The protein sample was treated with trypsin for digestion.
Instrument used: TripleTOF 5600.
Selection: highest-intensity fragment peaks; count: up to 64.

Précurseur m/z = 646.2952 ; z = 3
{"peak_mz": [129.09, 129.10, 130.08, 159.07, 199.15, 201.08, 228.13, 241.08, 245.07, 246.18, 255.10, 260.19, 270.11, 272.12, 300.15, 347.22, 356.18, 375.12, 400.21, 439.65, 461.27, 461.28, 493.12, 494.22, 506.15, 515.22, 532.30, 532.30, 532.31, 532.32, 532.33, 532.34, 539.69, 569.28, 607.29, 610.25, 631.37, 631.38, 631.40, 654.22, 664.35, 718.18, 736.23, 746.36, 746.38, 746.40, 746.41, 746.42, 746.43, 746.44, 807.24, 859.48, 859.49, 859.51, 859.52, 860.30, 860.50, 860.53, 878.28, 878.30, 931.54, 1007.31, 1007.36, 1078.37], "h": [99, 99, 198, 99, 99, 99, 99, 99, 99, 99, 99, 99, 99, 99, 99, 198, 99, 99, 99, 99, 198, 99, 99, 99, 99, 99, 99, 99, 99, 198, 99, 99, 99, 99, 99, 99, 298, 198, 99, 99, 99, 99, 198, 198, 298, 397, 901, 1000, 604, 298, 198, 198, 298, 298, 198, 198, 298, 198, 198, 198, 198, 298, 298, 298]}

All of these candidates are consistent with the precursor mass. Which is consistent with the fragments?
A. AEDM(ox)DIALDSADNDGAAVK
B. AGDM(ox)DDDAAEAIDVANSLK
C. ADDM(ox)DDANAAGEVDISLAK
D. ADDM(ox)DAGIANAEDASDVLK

B. Looking at matched b and y ions, we get 2 for A, 10 for B, 0 for C and 0 for D.

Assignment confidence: 0.99
Interpreted peaks:
mz,ion
260.19,y2
347.22,y3
461.27,y4
532.31,y5
631.38,y6
746.40,y7
859.49,y8
506.15,b5
807.24,b8
878.28,b9
1007.31,b10
1078.37,b11